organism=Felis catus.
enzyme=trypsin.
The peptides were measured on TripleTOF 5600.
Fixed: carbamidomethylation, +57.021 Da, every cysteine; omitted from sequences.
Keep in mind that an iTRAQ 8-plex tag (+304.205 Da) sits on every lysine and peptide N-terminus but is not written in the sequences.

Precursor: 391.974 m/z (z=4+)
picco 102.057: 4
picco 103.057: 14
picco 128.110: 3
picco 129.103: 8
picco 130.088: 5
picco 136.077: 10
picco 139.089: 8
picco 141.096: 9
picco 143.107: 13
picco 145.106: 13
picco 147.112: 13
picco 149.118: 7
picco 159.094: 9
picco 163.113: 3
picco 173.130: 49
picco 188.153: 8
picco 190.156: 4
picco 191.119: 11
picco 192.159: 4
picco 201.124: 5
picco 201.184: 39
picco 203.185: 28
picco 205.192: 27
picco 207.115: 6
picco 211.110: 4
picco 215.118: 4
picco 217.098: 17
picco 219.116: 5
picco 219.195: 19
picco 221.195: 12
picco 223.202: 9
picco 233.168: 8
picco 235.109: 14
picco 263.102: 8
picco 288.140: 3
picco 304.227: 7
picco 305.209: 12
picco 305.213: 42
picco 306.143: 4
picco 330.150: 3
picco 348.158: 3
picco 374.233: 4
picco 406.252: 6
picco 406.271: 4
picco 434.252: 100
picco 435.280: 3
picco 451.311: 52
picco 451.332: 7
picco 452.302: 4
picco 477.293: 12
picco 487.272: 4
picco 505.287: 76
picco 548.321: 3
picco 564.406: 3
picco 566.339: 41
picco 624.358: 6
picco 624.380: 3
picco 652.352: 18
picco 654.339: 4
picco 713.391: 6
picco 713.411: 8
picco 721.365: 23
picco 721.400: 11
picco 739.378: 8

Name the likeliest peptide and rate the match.
  EAFSLFDK	0.99

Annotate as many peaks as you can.
434.252 → b1
505.287 → b2
451.311 → y1
566.339 → y2
721.365 → b4-H2O
652.352 → b3
305.209 → tag ion
477.293 → a2
739.378 → b4
713.411 → y3
624.358 → a3
406.252 → a1
487.272 → b2-H2O
306.143 → internal-AFS
548.321 → y2-H2O

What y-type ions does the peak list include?
y1, y2 and y3.